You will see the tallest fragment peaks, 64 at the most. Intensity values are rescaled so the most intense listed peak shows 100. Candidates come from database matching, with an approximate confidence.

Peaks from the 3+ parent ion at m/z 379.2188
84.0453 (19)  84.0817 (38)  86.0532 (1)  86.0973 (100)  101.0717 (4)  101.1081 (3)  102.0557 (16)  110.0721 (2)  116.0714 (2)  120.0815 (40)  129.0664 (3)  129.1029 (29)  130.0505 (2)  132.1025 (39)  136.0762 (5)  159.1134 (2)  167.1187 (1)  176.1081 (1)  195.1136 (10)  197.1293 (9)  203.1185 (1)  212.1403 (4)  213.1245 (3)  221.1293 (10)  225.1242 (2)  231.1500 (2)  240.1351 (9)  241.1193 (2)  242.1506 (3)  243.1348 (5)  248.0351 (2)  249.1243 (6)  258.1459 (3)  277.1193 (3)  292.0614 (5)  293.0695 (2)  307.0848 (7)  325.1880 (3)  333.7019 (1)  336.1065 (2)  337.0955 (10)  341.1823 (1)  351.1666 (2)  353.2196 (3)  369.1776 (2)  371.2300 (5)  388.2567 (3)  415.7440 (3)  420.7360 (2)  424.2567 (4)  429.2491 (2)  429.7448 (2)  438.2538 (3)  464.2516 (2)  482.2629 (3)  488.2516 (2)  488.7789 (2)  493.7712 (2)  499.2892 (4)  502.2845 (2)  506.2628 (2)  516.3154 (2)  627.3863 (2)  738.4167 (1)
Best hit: KELQKTFEI
Certainty: confident
Calculated monoisotopic mass: 1134.6285 Da; Error: +5.4 ppm; Bonds covered: 6 of 8; Protein: Centrosomal protein POC5 (POC5, Q8NA72); Position in protein: 215-223; Stretches of unproven order: K1-E2, T6-F7
Peak labels:
84.0453  immonium E-H2O
84.0817  immonium K-NH3
86.0973  immonium L/I
101.0717  immonium Q
101.1081  a1
102.0557  immonium E
120.0815  immonium F
132.1025  y1
221.1293  int(TF-CO)
240.1351  b2-H2O
241.1193  b2-NH3
242.1506  int(LQ)
243.1348  y2-H2O
249.1243  int(TF)
258.1459  b2
277.1193  int(FE)
353.2196  b3-H2O
371.2300  b3
429.2491  b7-H2O 2+
429.7448  b7-NH3 2+
438.2538  b7 2+
482.2629  b4-NH3
493.7712  b8-H2O 2+
499.2892  b4
506.2628  int(KTFE)
627.3863  b5

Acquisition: Sample species: Homo sapiens. Sample details: strain: HAP1; material: cultured cells; extract: HLA class I immunopeptides (W6/32 immunoprecipitation). Note that the peptides were measured with no protease digestion. Spectra were recorded on Q Exactive HF using HCD fragmentation.